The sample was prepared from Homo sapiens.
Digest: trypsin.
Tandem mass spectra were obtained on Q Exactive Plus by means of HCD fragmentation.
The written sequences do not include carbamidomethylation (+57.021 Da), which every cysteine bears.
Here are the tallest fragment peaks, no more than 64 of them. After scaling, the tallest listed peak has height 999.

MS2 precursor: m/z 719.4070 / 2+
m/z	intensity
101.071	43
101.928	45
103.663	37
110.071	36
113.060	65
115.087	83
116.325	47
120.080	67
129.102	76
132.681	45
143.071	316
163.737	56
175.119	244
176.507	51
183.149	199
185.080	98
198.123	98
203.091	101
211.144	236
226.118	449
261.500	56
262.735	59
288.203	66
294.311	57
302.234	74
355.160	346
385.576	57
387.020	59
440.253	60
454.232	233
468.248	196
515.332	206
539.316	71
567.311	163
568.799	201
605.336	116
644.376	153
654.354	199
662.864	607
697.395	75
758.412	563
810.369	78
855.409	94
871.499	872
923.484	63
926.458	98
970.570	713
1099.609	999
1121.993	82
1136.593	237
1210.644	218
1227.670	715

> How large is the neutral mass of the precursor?
The neutral mass is 1436.799 Da, from (m/z − 1.00728) × 2.

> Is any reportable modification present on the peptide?
Negative.

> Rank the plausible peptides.
LPQEVLNENLLR (prob. 0.99)

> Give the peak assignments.
175.119 (y1); 288.203 (y2); 515.332 (y4); 644.376 (y5); 758.412 (y6); 871.499 (y7); 970.570 (y8); 1099.609 (y9); 1227.670 (y10); 662.864 (y11^2+); 211.144 (b2); 468.248 (b4); 567.311 (b5); 923.484 (b8); 1210.644 (y10-NH3); 605.336 (y10-H2O^2+); 654.354 (y11-NH3^2+); 183.149 (a2); 440.253 (a4); 539.316 (a5); 198.123 (int PQ-CO); 226.118 (int PQ); 355.160 (int PQE); 454.232 (int PQEV); 101.071 (imm. Q)

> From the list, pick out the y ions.
y1, y2, y4, y5, y6, y7, y8, y9, y10 and y11.

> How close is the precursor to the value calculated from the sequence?
A theoretical m/z of 719.4066 puts the error at +0.5 ppm.